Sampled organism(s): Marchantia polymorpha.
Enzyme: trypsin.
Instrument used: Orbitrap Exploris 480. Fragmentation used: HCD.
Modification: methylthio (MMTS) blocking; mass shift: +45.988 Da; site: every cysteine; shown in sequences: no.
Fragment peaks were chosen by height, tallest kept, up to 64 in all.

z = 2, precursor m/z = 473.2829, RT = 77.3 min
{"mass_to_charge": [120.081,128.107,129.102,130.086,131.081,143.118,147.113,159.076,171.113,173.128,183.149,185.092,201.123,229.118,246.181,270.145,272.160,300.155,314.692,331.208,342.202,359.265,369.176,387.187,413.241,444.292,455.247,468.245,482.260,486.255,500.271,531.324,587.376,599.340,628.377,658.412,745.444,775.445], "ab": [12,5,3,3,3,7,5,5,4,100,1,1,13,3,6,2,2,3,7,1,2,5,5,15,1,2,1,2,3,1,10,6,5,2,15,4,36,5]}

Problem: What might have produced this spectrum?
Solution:
  SISALDLVK: secure

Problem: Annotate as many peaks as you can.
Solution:
mz,ion
147.113,y1
246.181,y2
359.265,y3
587.376,y5
658.412,y6
745.444,y7
201.123,b2
129.102,y1-H2O
130.086,y1-NH3
270.145,b3-H2O
173.128,a2
131.081,internal SA-CO
159.076,internal SA
229.118,internal LD
272.160,internal ISA
300.155,internal ALD
342.202,internal LDL
387.187,internal SALD
413.241,internal ALDL

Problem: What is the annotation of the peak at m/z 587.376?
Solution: Ion: y5. m/z: 587.376. Corresponds to the last 5 residues (LDLVK), charge 1+.

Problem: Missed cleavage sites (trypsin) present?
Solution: Zero.